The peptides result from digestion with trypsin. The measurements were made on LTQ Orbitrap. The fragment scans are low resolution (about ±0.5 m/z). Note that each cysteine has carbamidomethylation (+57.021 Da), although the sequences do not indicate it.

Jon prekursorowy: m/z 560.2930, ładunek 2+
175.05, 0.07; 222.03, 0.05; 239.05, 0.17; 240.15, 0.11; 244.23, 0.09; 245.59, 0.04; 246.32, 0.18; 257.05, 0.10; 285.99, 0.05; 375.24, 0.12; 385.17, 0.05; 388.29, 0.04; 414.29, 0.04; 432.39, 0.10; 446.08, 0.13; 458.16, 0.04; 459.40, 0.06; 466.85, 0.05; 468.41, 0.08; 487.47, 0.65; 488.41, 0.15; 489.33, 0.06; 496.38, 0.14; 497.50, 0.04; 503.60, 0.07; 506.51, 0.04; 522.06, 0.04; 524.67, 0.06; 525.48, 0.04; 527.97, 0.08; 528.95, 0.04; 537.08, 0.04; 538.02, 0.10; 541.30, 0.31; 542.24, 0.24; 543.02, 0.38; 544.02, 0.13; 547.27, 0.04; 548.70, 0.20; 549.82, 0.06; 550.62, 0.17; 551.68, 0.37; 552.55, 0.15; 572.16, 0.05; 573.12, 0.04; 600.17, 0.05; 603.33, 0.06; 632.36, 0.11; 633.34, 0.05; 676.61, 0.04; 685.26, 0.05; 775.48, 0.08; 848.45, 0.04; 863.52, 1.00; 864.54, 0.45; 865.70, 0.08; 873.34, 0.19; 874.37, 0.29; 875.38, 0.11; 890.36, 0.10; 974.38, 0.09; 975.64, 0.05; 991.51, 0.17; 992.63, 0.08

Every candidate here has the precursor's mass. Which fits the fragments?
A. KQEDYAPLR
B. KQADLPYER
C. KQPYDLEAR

C, that is, KQPYDLEAR. b and y ions with a match: 7 for A, 8 for B and 13 for C.

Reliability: 99%
Ion assignments: y1+ (175.05), b2-H2O+ (239.05), y2+ (246.32), b2+ (257.05), y3+ (375.24), y7++ (432.39), y8-H2O++ (487.47), y8++ (496.38), precursor-H2O++ (551.68), y5+ (603.33), b5+ (632.36), b5+ isotope (633.34), y7+ (863.52), y7+ isotope (864.54), b7+ (874.37), b7+ isotope (875.38), y8+ (991.51), y8+ isotope (992.63)